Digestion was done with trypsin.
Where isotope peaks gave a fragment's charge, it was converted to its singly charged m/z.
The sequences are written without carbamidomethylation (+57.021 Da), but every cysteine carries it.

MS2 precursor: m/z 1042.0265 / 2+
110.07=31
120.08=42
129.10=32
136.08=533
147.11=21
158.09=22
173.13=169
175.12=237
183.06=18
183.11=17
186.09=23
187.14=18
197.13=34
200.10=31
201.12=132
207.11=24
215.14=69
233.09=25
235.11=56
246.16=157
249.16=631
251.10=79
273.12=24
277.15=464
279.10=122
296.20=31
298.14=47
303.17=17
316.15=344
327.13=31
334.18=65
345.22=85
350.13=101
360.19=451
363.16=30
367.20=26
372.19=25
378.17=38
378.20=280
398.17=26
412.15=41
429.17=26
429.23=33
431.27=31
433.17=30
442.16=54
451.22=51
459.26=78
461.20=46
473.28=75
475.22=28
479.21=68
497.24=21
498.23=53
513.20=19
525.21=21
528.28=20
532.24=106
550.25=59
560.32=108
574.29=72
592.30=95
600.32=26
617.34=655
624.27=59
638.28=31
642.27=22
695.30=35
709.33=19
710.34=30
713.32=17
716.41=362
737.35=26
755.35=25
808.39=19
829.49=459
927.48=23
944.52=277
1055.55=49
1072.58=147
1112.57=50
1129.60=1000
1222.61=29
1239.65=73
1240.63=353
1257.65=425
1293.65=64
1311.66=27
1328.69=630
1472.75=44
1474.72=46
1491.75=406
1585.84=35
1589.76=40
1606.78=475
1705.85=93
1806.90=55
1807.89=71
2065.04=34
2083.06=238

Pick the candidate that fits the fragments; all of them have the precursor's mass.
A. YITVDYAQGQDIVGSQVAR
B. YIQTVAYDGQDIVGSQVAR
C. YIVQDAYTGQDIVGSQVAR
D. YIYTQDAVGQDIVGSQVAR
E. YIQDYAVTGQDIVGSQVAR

YITVDYAQGQDIVGSQVAR, candidate A. Ion types: b and y; matched: 20 for A, 13 for B, 13 for C, 13 for D and 13 for E.

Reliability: firm, 99%
Ions assigned: imm(Y) 136.08, y1-NH3 158.09, int TV-CO 173.13, y1 175.12, int TV-H2O 183.11, int QG 186.09, int IT-CO 187.14, int IT-H2O 197.13, int AQ 200.10, int TV 201.12, int YA-CO 207.11, int IT 215.14, int YA 235.11, y2 246.16, a2 249.16, int DY-CO 251.10, int GSQ 273.12, b2 277.15, int DY 279.10, int TVD-H2O 298.14, int TVD 316.15, y3 345.22, int DYA 350.13, b3-H2O 360.19, int YAQ 363.16, int VGSQ 372.19, int VDY 378.17, b3 378.20, int QGQD 429.17, int ITVD 429.23, b4-H2O 459.26, y4 473.28, int TVDY 479.21, y10-NH3++ 528.28, y5 560.32, b5-H2O 574.29, b5 592.30, y6-NH3 600.32, y6 617.34, y7 716.41, b6-H2O 737.35, b7-H2O 808.39, y8 829.49, y9-NH3 927.48, y9 944.52, y10-NH3 1055.55, y10 1072.58, y11-NH3 1112.57, y11 1129.60, y12-H2O 1239.65, y12-NH3 1240.63, y12 1257.65, y13-NH3 1311.66, y13 1328.69, y14-NH3 1474.72, y14 1491.75, y15-NH3 1589.76, y15 1606.78, y16 1705.85, y17 1806.90, y17 M+1 1807.89